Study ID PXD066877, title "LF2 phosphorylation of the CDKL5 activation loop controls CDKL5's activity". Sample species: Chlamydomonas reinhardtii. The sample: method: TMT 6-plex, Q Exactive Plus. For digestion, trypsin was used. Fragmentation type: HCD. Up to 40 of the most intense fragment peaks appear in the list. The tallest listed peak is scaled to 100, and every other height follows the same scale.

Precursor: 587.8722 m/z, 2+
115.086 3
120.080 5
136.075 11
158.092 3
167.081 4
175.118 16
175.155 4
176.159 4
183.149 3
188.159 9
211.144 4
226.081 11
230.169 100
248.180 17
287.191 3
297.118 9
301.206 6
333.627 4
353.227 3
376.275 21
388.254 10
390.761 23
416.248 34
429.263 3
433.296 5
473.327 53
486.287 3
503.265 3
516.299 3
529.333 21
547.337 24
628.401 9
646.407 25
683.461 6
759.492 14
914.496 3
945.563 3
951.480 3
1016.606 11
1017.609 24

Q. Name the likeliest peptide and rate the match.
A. (tmt)-WIVGGGK(tmt)
Estimated probability: 0.98

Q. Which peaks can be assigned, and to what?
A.
intact tag	230.169
y1	376.275
a1	388.254
b1	416.248
y2	433.296
b2	529.333
y4	547.337
b3	628.401
y5	646.407
y6	759.492

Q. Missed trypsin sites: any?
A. None present.

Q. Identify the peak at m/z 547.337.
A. Ion: y4. m/z: 547.337. Corresponds to the last 4 residues (GGGK), charge 1+.

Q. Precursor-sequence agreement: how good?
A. Using the theoretical m/z of 587.8711, one obtains an error of +1.9 ppm.

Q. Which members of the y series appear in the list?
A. y1, y2, y4, y5 and y6.